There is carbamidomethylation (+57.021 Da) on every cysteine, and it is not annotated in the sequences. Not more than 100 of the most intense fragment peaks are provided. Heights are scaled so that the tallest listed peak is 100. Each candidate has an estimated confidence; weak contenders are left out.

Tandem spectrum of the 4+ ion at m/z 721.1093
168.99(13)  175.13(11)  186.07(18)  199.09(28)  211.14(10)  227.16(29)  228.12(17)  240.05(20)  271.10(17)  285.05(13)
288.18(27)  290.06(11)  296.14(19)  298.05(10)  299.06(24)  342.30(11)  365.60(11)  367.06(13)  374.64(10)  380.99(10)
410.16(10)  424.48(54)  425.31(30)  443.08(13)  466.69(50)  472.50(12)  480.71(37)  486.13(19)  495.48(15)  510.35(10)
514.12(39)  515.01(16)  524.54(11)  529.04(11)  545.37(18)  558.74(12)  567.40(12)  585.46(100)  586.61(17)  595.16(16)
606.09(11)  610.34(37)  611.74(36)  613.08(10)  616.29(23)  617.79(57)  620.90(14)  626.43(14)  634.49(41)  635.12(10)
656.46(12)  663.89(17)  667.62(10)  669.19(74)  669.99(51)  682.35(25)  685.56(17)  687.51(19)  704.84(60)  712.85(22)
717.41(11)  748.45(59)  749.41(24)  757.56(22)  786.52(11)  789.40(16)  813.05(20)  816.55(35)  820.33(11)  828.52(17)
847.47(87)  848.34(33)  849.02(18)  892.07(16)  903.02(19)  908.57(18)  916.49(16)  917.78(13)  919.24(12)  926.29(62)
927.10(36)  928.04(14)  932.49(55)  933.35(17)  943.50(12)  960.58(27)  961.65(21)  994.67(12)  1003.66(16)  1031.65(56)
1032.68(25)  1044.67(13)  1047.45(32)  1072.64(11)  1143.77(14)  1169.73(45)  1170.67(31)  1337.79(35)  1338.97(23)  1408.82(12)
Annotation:
y1 +R: 175.13
y2 +L: 288.18
y3 +H: 425.31
y5 +NA: 610.34
y6 +F: 757.56
y7 +A: 828.52
y8 +D: 943.50
y9 +E: 1072.64
y10 +P: 1169.73
y12 +PA: 1337.79
y13 +A: 1408.82
y13++: 704.84
y17++: 926.29
y17+++: 617.79
b6: 748.45
b7 +V: 847.47
b7++: 424.48
b8 +L: 960.58
b8++: 480.71
b9 +A: 1031.65
a9: 1003.66
y16+++ or y10++: 585.46
b6 iso1: 749.41
b7 iso1: 848.34
b9 iso1: 1032.68
y10 iso1: 1170.67
y12 iso1: 1338.97
Call: RDFETVVLAPESEAPAPEDAFNAHLR
How sure: high
Molecular formula: C127H193N35O42; Calculated mass: 2880.4042 Da; Precursor mass error: +1.3 ppm; Bonds covered: 15 of 25; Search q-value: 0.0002; Protein's organism: Methylorubrum extorquens; Neutral mass: 2880.408 Da; Order not fixed by the main ion series: R1-V6, P10-E13, P15-A16, N22-A23

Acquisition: The sample was prepared from Methylorubrum extorquens PA1. Recorded for this sample: strain: PA1; material: bacterial cells. The protease here was trypsin. Measured on Orbitrap Fusion (HCD). Fragment m/z values are accurate only to about 0.5.